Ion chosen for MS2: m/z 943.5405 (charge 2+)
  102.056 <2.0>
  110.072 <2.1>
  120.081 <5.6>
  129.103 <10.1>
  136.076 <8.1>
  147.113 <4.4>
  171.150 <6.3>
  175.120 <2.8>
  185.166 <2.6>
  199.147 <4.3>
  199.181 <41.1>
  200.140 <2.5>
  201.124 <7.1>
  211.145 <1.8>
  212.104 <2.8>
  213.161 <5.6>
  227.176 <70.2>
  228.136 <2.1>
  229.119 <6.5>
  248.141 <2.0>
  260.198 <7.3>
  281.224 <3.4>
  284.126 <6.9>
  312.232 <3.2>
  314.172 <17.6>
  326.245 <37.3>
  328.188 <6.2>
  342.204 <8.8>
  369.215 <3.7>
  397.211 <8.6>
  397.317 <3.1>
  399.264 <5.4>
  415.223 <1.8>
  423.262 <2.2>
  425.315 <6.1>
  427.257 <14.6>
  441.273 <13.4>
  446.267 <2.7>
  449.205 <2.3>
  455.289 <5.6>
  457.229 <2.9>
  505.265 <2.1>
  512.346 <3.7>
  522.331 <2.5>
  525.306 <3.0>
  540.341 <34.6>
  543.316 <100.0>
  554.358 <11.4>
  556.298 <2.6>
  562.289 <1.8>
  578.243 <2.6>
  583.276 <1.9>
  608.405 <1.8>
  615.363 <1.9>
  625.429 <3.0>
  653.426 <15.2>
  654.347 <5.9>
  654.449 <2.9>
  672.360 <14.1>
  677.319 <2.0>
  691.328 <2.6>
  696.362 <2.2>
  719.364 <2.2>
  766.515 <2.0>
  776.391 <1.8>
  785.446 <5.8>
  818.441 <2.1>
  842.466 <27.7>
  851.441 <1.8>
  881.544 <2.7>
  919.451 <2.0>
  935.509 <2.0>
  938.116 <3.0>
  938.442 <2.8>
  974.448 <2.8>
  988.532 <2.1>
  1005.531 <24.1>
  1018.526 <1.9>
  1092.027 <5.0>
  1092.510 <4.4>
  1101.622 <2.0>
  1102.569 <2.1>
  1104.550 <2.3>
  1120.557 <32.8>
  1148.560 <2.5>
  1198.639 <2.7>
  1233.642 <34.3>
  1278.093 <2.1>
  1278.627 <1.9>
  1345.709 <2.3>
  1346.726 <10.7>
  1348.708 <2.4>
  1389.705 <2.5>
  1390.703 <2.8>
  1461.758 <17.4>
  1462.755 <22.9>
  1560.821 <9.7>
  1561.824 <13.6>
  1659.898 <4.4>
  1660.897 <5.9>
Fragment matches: 147.11 (y1), 260.20 (y2), 446.27 (y4), 543.32 (y5), 672.36 (y6), 785.45 (y7), 842.47 (y8), 1005.53 (y9), 1120.56 (y10), 1233.64 (y11), 1346.73 (y12), 1461.76 (y13), 1560.82 (y14), 1659.90 (y15), 227.18 (b2), 326.25 (b3), 425.32 (b4), 540.34 (b5), 653.43 (b6), 766.52 (b7), 881.54 (b8), 1101.62 (b10), 129.10 (y1-H2O), 525.31 (y5-H2O), 654.35 (y6-H2O), 522.33 (b5-H2O), 199.18 (a2), 397.32 (a4), 512.35 (a5), 625.43 (a6), 185.17 (internal IV-CO), 201.12 (internal DI-CO), 213.16 (internal IV), 229.12 (internal DI), 284.13 (internal EPG), 312.23 (internal IVV), 314.17 (internal VVD), 328.19 (internal VDI), 342.20 (internal DII), 397.21 (internal GLEP), 427.26 (internal IVVD), 441.27 (internal VDII), 449.21 (internal IDYG), 457.23 (internal DIID), 505.27 (internal IIDY), 102.06 (imm(E)), 136.08 (imm(Y)), 1462.76 (y13 13C), 1561.82 (y14 13C), 1660.90 (y15 13C)
Possible sequences:
* IIVVDIIDYGLEPGEIK (confidence 99%)
Mods: none; Molecular formula: C88H144N18O27; Calculated monoisotopic mass: 1885.0448 Da; Share of listed intensity explained: 83%; Bonds covered: 14 of 16; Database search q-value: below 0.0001; Source protein: Coenzyme F420-reducing hydrogenase delta subunit (fruD, Q6LXG8); Protein positions: 97-113; Protein's organism: Methanococcus maripaludis; Stretches of unproven order: G14-E15

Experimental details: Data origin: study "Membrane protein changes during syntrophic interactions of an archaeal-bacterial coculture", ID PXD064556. Organisms in this study: Nitratidesulfovibrio vulgaris str. Hildenborough and Methanococcus maripaludis S2. The study examines how membrane proteins change when the methanogenic archaeon Methanococcus maripaludis grows in syntrophic coculture with the bacterium Desulfovibrio vulgaris. Monocultures of each partner and cocultures were grown anaerobically in CCMA medium to stationary phase, in 5 biological replicates each, and analysed by label-free proteomics. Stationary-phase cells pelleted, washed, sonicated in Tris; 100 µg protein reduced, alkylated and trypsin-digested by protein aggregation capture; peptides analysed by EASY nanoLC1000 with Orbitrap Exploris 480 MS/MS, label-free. Conditions of this sample: material: whole cells; medium: CCMA medium, anaerobic, 37 °C; time: stationary phase. Proteolysis was carried out with trypsin. Peptides were fragmented with HCD and the spectra were recorded on Orbitrap Exploris 480.